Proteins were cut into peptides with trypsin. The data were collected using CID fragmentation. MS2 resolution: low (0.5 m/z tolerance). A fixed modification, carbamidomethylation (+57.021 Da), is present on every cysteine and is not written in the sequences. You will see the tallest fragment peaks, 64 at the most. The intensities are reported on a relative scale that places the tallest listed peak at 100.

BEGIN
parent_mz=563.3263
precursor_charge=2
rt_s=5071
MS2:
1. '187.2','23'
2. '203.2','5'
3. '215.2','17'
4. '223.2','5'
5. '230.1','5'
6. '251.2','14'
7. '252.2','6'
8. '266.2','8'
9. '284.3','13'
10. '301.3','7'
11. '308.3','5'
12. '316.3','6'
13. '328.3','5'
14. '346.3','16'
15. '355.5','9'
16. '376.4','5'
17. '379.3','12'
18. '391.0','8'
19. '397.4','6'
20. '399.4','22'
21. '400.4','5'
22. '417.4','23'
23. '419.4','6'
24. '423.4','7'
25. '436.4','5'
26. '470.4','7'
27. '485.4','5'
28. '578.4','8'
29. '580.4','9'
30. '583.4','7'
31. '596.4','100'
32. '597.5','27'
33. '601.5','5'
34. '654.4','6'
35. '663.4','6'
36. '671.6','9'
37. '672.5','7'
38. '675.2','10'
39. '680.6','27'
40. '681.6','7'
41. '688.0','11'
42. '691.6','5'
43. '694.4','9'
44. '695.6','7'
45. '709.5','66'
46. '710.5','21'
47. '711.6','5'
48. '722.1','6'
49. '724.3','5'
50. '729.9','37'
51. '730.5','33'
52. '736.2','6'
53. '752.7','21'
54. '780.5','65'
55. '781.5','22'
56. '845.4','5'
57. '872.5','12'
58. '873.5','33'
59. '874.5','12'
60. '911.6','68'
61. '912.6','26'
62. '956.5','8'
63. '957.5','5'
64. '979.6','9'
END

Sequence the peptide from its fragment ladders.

The neutral mass is 1124.638 Da for the 2+ precursor at m/z 563.3263.

Start at 19.018 (water plus a proton) and follow the y series from the C-terminus:
y2 284.3: +265.3 = possibly H + K/Q
y3 397.4: +113.1 = L/I
y 596.4: +199.0 = possibly A + K/Q
y 709.5: +113.1 = L/I
y 780.5: +71.0 = A
y 911.6: +131.1 = M
Last y -> MH+ (whole peptide): 214.0 = possibly D + V, or L/I + T

b ions: N-terminus first, starting mass one proton (1.007):
b2 215.2: +214.2 = possibly D + V, or L/I + T
b3 346.3: +131.1 = M
b4 417.4: +71.1 = A
b6 601.5: +184.1 = possibly A + L/I, or P + S
b 979.6: +378.1 = a gap, left open
From the final b ion to the whole peptide (MH+ minus water): 128.0 = K/Q

b 601.5 plus y 596.4 differs from the neutral mass plus two protons by 71.2 = A
b 601.5 plus y 397.4 differs from the neutral mass plus two protons by 127.8 = possibly K/Q, or A + G
b 979.6 plus y 284.3 differs from the neutral mass plus two protons by 137.2 = H

What the steps support is <214.2>MALA<127.8>LH(K/Q); they leave the rest open. Leu and Ile weigh the same, so both are written L.

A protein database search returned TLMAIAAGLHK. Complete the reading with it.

214.2: TL, 214.132 by calculation
127.8: AG, 128.059 by calculation
Total: 1124.638 Da calculated, 1124.638 Da from the precursor.

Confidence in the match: confident, 99%
Marked peaks:
| m/z | ion |
|---|---|
| 187.2 | a2 |
| 215.2 | b2 |
| 266.2 | y2-H2O |
| 284.3 | y2 |
| 328.3 | b3-H2O |
| 346.3 | b3 |
| 355.5 | y7^2 |
| 379.3 | y3-H2O |
| 391.0 | y8^2 |
| 397.4 | y3 |
| 399.4 | b4-H2O |
| 400.4 | b4-H2O 13C |
| 417.4 | b4 |
| 436.4 | y4-H2O |
| 578.4 | y6-H2O |
| 583.4 | b6-H2O |
| 596.4 | y6 |
| 597.5 | y6 13C |
| 601.5 | b6 |
| 654.4 | b7-H2O |
| 709.5 | y7 |
| 710.5 | y7 13C |
| 780.5 | y8 |
| 781.5 | y8 13C |
| 911.6 | y9 |
| 912.6 | y9 13C |
| 979.6 | b10 |